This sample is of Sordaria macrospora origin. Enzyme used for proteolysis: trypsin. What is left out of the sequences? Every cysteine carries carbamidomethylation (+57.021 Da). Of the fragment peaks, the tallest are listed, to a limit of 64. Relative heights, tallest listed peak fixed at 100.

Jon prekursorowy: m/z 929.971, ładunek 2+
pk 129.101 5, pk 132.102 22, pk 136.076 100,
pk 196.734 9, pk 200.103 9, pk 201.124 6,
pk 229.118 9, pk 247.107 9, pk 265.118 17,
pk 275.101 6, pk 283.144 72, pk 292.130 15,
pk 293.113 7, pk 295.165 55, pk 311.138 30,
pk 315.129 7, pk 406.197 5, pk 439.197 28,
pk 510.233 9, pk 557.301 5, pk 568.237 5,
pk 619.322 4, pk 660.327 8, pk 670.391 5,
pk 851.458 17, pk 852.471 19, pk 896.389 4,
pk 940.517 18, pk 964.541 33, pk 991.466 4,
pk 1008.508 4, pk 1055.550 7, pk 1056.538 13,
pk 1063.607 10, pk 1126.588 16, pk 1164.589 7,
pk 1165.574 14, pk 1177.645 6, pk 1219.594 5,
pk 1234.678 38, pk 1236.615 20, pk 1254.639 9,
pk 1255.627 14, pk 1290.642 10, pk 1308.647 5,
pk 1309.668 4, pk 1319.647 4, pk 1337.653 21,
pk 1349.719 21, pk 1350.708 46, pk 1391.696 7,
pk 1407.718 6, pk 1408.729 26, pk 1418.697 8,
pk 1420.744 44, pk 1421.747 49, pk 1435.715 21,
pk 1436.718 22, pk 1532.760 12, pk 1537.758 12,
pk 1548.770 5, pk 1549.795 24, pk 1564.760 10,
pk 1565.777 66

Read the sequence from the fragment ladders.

From precursor m/z 929.971 and charge 2+, the neutral mass comes to 1857.927 Da.

y series, reading in from the C-terminus, initial value water plus a proton (19.018):
y1 132.102: +113.084 = L/I
y2 295.165: +163.063 = Y
y? 851.458: +556.293 = a gap, left open
y? 964.541: +113.083 = L/I
y? 1063.607: +99.066 = V
y? 1177.645: +114.038 = N
y? 1234.678: +57.033 = G
y? 1349.719: +115.041 = D
y? 1420.744: +71.025 = A
Subtract the last y ion from the whole peptide (MH+): 438.19 = a gap, left open

From the N-terminus, the b series, with one proton (1.007) as its origin:
b2 311.138: +310.131 = possibly F + Y
b3 439.197: +128.059 = Q
b4 510.233: +71.036 = A
b? 1164.589: +654.356 = a gap, left open

Given the precursor mass, the b ion at 1164.589 and the y ion at 851.458 break bonds that are 156.10 apart: R
Given the precursor mass, the b ion at 1164.589 and the y ion at 295.165 break bonds that are 400.19 apart: a gap, left open

Sequence with mass gaps: <310.131>QADGNVLR<400.19>YL. Leu and Ile weigh the same, so both are written L.

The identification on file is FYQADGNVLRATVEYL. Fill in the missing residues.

310.131 Da is FY, whose residues add up to 310.132.
400.19 Da is ATVE, whose residues add up to 400.196.
Peptide mass: 1857.926 Da (calculated).

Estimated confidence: high, 99%
Peak labels: Y immonium = 136.08 | a2 = 283.14 | y2 = 295.17 | y13 isotope = 1421.75 | y13 = 1420.74 | y11 = 1234.68 | y8 = 964.54 | b2 = 311.14 | b3 = 439.20 | b13 isotope = 1436.72 | y1 = 132.10 | b13 = 1435.72 | y12 = 1349.72 | y7 = 851.46 | int. EY-CO = 265.12 | int. YQ = 292.13 | b14 = 1564.76 | y9 = 1063.61 | int. QA = 200.10 | int. VE = 229.12 | b4 = 510.23 | b12-NH3^2+ = 660.33 | b13-NH3 = 1418.70 | int. QAD = 315.13 | int. EY = 293.11 | b10 = 1164.59 | y10 = 1177.65 | int. TV = 201.12 | int. EY-H2O = 275.10 | y3-H2O = 406.20 | b9-NH3 = 991.47 | b12-NH3 = 1319.65